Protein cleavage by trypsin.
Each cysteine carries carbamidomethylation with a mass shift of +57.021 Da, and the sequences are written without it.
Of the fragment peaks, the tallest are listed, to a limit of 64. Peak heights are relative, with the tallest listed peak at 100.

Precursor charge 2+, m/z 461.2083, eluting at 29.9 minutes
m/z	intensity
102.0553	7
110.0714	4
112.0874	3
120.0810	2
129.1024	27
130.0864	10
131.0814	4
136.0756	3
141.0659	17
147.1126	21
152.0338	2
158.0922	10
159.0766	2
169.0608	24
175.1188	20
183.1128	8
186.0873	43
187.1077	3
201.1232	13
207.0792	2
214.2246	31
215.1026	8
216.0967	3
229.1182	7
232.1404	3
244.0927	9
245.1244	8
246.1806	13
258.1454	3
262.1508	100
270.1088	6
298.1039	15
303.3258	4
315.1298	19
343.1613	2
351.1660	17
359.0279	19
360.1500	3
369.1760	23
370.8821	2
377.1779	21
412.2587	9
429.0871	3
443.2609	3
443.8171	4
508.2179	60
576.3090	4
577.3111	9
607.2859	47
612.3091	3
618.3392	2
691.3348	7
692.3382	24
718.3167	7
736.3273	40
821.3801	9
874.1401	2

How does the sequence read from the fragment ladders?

Precursor: m/z 461.2083; charge: 2+; neutral mass: 920.402 Da.

From the C-terminus, the y series, with water plus one proton (19.018) as its origin:
y1 175.1188: +156.1010 = R
y2 262.1508: +87.0320 = S
y3 377.1779: +115.0271 = D
y4 508.2179: +131.0400 = M
y5 607.2859: +99.0680 = V
y6 736.3273: +129.0414 = E
Gap from the last y ion to MH+: 185.08 = a mass that would fit A + N, or G + Q

b ladder (N-terminus first), start = proton (1.007):
b2 186.0873: +185.0800 = a mass that would fit A + N, or G + Q
b3 315.1298: +129.0425 = E

What the steps support is [gap 185.0800]EVMDSR; they leave the rest open.

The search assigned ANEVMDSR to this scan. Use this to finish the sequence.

The gap of 185.0800 is AN, calculated 185.080.
The whole peptide comes to 920.402 Da, against 920.402 measured.

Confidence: almost certain, 99%
Peak annotations: 262.15 [y2], 508.22 [y4], 607.29 [y5], 186.09 [b2], 736.33 [y6], 169.06 [b2-NH3], 377.18 [y3], 175.12 [y1], 315.13 [b3], 298.10 [b3-NH3], 201.12 [int. EV-CO], 158.09 [a2], 244.09 [int. NE], 245.12 [y2-NH3], 229.12 [int. EV], 718.32 [y6-H2O], 102.06 [imm(E)], 216.10 [int. NE-CO], 360.15 [y3-NH3], 112.09 [imm(R-NH3)], 343.16 [int. NEV]